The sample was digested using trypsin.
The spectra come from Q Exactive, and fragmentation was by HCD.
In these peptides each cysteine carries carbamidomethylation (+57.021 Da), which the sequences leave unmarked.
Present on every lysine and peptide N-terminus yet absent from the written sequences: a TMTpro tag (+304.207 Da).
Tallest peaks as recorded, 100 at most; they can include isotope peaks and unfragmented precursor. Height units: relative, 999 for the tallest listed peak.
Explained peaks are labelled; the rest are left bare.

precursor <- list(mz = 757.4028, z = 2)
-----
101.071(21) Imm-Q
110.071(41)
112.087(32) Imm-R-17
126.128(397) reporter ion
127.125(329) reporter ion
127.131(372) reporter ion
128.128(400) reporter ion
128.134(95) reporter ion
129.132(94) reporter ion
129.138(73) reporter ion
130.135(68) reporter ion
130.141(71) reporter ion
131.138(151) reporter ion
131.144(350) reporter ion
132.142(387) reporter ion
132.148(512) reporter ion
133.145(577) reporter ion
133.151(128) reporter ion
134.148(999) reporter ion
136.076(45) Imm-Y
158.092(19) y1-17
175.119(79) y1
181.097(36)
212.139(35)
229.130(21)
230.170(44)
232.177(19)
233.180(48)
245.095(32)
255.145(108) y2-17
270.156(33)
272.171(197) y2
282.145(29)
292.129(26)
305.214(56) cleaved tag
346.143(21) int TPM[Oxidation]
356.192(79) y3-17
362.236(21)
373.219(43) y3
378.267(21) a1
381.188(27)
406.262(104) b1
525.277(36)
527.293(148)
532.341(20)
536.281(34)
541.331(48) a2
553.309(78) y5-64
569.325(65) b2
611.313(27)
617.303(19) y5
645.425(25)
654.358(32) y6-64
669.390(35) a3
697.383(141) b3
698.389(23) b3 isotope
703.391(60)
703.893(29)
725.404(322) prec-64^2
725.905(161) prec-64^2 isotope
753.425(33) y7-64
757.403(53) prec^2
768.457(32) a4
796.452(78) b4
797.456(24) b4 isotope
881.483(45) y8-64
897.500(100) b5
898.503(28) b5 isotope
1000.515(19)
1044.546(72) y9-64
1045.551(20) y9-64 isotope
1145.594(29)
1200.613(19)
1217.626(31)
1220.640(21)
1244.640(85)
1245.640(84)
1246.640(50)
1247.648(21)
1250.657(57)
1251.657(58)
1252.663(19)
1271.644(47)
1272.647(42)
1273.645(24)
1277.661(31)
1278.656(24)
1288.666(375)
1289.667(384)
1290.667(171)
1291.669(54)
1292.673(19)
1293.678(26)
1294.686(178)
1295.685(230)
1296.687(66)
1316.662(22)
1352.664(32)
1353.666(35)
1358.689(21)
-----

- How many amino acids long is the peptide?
  10 amino acid residues.

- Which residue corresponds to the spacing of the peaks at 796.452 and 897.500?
  The two peaks differ by 101.048; this matches threonine (T), residue mass 101.048.

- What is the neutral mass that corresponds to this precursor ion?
  Neutral mass = 2 × (m/z − 1.00728) = 1512.791 Da.

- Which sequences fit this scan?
  TYQVTPM[Oxidation]TPR
Probability correct: 99%